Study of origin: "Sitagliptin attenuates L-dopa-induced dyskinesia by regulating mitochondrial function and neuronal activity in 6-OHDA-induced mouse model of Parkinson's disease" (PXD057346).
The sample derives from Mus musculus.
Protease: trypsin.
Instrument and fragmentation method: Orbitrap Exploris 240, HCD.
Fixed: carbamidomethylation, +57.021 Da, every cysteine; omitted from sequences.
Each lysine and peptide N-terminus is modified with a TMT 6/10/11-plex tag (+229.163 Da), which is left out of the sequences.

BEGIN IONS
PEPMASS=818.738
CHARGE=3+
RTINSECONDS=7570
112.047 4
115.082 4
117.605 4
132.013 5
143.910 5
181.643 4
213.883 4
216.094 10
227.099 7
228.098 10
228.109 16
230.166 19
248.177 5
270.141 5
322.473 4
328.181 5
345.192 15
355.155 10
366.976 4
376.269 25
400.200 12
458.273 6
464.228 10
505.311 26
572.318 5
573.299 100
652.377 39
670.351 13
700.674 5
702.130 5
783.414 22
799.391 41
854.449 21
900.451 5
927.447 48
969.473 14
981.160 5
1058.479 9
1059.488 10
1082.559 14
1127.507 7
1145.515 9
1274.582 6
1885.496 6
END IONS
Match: N[Deamidated]LDPEQMSQVLDAMFEK
Posterior probability: 0.99
Alternatives: n/a
Modified residues: deamidation on N1
Calculated mass: 2453.2224 Da
Backbone bonds with an ion: 15 of 16
Protein match: cAMP-dependent protein kinase type II-beta regulatory subunit (Prkar2b, P31324)
Organism: Mus musculus
Precursor neutral mass: 2453.192 Da
Fragment ions: 376.269 (y1 +K), 505.311 (y2 +E), 652.377 (y3 +F), 783.414 (y4 +M), 854.449 (y5 +A), 969.473 (y6 +D), 1082.559 (y7 +L), 345.192 (b1 +N[Deamidated]), 458.273 (b2 +L), 573.299 (b3 +D), 670.351 (b4 +P), 799.391 (b5 +E), 927.447 (b6 +Q), 1058.479 (b7 +M), 1145.515 (b8 +S), 1127.507 (b8-H2O), 216.094 (int SQ), 227.099 (int PE), 328.181 (int VLD), 355.155 (int PEQ), 230.166 (whole tag), 1059.488 (b7+i)